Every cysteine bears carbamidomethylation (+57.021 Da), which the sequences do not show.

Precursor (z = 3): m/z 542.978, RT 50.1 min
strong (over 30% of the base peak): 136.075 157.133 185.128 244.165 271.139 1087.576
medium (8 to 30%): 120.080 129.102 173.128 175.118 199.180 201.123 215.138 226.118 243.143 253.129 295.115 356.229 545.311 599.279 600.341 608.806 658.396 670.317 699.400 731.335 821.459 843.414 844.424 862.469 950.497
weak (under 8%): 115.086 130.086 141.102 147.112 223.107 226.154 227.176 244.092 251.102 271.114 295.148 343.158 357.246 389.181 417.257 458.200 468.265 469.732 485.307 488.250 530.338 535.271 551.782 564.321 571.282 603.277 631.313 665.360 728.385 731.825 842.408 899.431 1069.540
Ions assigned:
147.112 y1 +K
244.165 y2 +P
357.246 y3 +I
485.307 y4 +Q
699.400 y6 +VD
862.469 y7 +Y
1087.576 y9 +PQ
665.360 y10^2+ +K[GG]
185.128 b2 +AI
129.102 y1-H2O
130.086 y1-NH3
226.154 y2-H2O
157.133 a2
199.180 internal II-CO
226.118 internal PQ
227.176 internal II
244.092 internal DQ
343.158 internal VDQ
356.229 internal IK[GG]
389.181 internal PQY
488.250 internal PQYV
603.277 internal PQYVD
631.313 internal K[GG]PQY
731.335 internal PQYVDQ
136.075 imm Y
Call: AIIK[GG]PQYVDQIPK
Match probability: 99%
Modifications: a diglycine remnant of ubiquitin on K4; Elemental formula: C75H123N19O21; Calculated monoisotopic mass: 1625.9141 Da; Bonds covered: 9 of 12; Species: Mus musculus; Precursor neutral mass: 1625.912 Da; Residues the ladder does not order: A1-I2, P5-Q6, V8-D9

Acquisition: The biological material was derived from Mus musculus. The study profiles protein ubiquitination in mouse macrophages polarized by different stimuli. Macrophages treated with PBS (control), LPS (pro-inflammatory) or IL-4 (alternative stimulation) were subjected to ubiquitin-remnant (K-ε-GG) peptide enrichment and label-free LC-MS/MS, one run per condition. Protease used: trypsin. Mass spectrometer Q Exactive, fragmentation HCD.